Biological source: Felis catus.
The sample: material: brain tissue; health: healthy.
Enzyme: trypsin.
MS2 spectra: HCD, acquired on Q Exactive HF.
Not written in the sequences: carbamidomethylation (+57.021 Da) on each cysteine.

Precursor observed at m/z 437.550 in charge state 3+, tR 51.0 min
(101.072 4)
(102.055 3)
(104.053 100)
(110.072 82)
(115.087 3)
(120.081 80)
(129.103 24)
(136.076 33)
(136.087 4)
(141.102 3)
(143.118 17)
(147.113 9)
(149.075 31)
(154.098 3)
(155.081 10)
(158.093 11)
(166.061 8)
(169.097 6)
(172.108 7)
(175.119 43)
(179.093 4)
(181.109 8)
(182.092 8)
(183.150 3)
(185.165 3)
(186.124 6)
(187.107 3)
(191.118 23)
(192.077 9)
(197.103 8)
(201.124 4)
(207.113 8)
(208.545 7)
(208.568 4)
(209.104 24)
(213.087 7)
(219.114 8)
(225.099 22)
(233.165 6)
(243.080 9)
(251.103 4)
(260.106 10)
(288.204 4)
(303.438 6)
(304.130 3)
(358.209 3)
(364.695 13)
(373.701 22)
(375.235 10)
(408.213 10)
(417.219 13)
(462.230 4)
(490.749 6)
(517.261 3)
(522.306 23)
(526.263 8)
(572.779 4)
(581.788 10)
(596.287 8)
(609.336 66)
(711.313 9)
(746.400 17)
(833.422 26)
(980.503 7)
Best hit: MQAFSHSFSIR (confidence 99%)
Monoisotopic mass: 1309.6237 Da | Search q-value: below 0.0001 | Species: Felis catus | Precursor neutral mass: 1309.628 Da
Fragment matches:
101.07,imm. Q
104.05,imm. M
110.07,imm. H
120.08,imm. F
158.09,y1-NH3
175.12,y1
191.12,internal AF-CO
197.10,internal SH-CO
201.12,internal SI
219.11,internal AF
225.10,internal SH
243.08,b2-NH3
260.11,b2
288.20,y2
358.21,y3-NH3
364.70,y6-H2O++
373.70,y6++
375.24,y3
408.21,y7-H2O++
417.22,y7++
490.75,y8++
517.26,y9-H2O++
522.31,y4
526.26,y9++
581.79,y10-NH3++
609.34,y5
746.40,y6
833.42,y7
980.50,y8